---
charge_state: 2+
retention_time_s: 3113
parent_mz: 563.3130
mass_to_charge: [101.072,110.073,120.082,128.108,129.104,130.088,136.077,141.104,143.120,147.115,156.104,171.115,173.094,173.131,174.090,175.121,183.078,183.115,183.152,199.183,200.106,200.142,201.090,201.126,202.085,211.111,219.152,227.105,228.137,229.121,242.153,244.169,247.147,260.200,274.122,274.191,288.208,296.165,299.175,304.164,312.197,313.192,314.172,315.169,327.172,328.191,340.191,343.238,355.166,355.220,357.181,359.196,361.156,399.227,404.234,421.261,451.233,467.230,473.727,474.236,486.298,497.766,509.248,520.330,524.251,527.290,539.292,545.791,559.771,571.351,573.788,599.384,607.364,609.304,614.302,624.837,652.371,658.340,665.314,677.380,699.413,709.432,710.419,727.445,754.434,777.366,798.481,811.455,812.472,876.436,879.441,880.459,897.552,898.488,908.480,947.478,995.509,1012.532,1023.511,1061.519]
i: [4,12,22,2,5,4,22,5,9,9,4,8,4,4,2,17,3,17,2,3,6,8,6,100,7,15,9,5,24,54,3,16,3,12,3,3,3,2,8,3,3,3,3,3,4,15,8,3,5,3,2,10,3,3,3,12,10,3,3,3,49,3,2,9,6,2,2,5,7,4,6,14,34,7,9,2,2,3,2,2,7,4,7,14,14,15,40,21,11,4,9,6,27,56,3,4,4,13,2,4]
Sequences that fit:
- LNSGFSVFVR - 99%
Modified residues: none; Formula: C52H80N14O14; Theoretical neutral mass: 1124.5978 Da; Precursor error: +12.1 ppm; Explained intensity: 27%; Bond coverage: 9 of 9; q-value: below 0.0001; Protein: Adenine deaminase (ade, A0ABM9UYW2); Position in protein: 228-237; Taxon: Leuconostoc gasicomitatum; Residues the ladder does not order: none
Labelled peaks: y1 (175.121), y2 (274.191), y3 (421.261), y4 (520.330), y5 (607.364), y6 (754.434), y7 (811.455), y8 (898.488), y9 (1012.532), b2 (228.137), b3 (315.169), y3-17 (404.234), y9-17 (995.509), y9-18(2+) (497.766), b2-17 (211.111), b4-17 (355.166), a2 (200.142), immonium F (120.082)
Looks chimeric with: DIVAQLPEIK, charge 2, m/z 563.34; its peaks: y1 (147.115), b2 (229.121), y2 (260.200), b3 (328.191), b4 (399.227), y4 (486.298), b5 (527.290), y5 (599.384), y6 (727.445), y7 (798.481), y8 (897.552)

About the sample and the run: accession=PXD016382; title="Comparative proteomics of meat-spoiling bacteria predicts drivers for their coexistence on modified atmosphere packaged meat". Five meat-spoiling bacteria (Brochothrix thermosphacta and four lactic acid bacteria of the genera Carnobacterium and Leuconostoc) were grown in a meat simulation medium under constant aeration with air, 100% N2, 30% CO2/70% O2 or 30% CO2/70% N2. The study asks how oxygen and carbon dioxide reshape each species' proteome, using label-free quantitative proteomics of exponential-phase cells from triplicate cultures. The sample: material: bacterial cells; medium: meat simulation medium; time: exponential growth phase. The protease used was trypsin. Spectra from Q Exactive HF-X, fragmentation method HCD.